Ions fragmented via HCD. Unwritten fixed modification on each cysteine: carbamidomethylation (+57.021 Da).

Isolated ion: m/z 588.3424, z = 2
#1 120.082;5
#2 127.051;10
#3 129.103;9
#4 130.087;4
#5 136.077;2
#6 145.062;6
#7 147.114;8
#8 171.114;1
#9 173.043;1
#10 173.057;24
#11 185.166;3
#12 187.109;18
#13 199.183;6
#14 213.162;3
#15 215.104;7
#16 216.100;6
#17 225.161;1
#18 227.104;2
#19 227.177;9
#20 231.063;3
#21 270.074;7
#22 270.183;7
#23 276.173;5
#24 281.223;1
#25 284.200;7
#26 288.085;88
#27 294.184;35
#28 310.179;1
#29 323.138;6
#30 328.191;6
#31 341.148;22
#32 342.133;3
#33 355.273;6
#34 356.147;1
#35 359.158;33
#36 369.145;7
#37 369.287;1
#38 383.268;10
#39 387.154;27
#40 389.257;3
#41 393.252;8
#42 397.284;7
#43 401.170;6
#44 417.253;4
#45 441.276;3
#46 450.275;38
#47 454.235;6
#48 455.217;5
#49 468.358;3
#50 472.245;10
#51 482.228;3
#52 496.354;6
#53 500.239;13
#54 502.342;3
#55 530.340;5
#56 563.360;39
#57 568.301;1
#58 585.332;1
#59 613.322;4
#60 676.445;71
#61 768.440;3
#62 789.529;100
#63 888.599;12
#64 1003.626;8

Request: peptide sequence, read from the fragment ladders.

A precursor at m/z 588.3424 with charge 2+ means a neutral mass of 1174.670 Da.

y series, C-terminal end first, starting from the mass of water plus a proton (19.018):
y1 147.114: +128.096 = K
y2 294.184: +147.070 = F
y3 393.252: +99.068 = V
y4 450.275: +57.023 = G
y5 563.360: +113.085 = L/I
y6 676.445: +113.085 = L/I
y7 789.529: +113.084 = L/I
y8 888.599: +99.070 = V
y9 1003.626: +115.027 = D
From: last y ion; to: whole peptide (MH+); difference: 172.05 = a gap that may be D + G (this step gives no order)

We read the b series from the N-terminus, starting from a proton (1.007):
b2 173.057: +172.050 = a gap that may be D + G (this step gives no order)
b3 288.085: +115.028 = D
b4 387.154: +99.069 = V
b5 500.239: +113.085 = L/I
b6 613.322: +113.083 = L/I

The steps fix <gap 172.050>DVLLLGVFK, where a mass stands for residues that they leave open. L stands for leucine or isoleucine, which have the same mass.

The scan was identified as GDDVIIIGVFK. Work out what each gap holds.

GD accounts for the 172.050 gap (calc. 172.048).
Whole peptide: calculated 1174.660 Da, measured 1174.670.

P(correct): 0.99
Interpreted peaks: {"120.082": "immonium F", "129.103": "y1-H2O", "130.087": "y1-NH3", "145.062": "a2", "147.114": "y1", "171.114": "IG internal", "173.057": "b2", "185.166": "VI-CO internal", "187.109": "DV-CO internal", "199.183": "II-CO internal", "213.162": "VI internal", "215.104": "DV internal", "227.177": "II internal", "231.063": "DD internal", "270.074": "b3-H2O", "270.183": "IGV internal", "276.173": "y2-H2O", "284.200": "IIG internal", "288.085": "b3", "294.184": "y2", "328.191": "DVI internal", "359.158": "a4", "369.145": "b4-H2O", "383.268": "IIGV internal", "387.154": "b4", "393.252": "y3", "397.284": "IIIG internal", "417.253": "IGVF internal", "441.276": "DVII internal", "450.275": "y4", "472.245": "a5", "482.228": "b5-H2O", "500.239": "b5", "563.360": "y5", "585.332": "a6", "613.322": "b6", "676.445": "y6", "789.529": "y7", "888.599": "y8", "1003.626": "y9"}